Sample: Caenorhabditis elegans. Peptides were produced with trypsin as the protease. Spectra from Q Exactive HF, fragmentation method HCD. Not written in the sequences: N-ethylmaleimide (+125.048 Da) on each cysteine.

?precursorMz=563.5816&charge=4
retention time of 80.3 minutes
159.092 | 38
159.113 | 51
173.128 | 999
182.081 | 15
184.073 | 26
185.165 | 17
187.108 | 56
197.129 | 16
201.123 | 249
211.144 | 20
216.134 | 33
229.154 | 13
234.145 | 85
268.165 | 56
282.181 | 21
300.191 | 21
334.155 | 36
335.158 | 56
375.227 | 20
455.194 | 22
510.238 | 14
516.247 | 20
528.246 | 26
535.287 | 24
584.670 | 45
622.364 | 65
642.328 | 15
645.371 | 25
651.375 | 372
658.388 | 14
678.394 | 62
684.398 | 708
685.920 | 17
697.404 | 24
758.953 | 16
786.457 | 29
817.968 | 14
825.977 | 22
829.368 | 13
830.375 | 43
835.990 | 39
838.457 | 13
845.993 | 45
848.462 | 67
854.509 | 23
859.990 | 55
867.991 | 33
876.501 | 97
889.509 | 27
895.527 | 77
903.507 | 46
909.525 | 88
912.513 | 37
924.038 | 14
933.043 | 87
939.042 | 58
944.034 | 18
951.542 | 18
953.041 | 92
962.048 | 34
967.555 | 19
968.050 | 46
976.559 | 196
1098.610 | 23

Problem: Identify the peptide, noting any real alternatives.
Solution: SIVSLTTRPVVFLRFPGFSK [almost certain]

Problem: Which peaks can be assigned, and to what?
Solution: [(173.128, "a2"), (684.398, "y18+++"), (651.375, "y17+++"), (201.123, "b2"), (976.559, "y17++"), (876.501, "y15++"), (933.043, "y16++"), (234.145, "y2"), (622.364, "y16+++"), (187.108, "int VS"), (159.113, "int VS-CO"), (968.050, "y17-NH3++"), (584.670, "y15+++"), (867.991, "y15-NH3++"), (216.134, "y2-H2O"), (535.287, "y5"), (697.404, "y12++"), (1098.610, "y9"), (825.977, "y14++"), (282.181, "b3-H2O"), (300.191, "b3"), (967.555, "y17-H2O++"), (951.542, "y8"), (197.129, "int PV"), (924.038, "y16-H2O++"), (838.457, "y7")]

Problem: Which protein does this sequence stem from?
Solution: Vitellogenin-2 (vit-2, P05690), residues 934 to 953.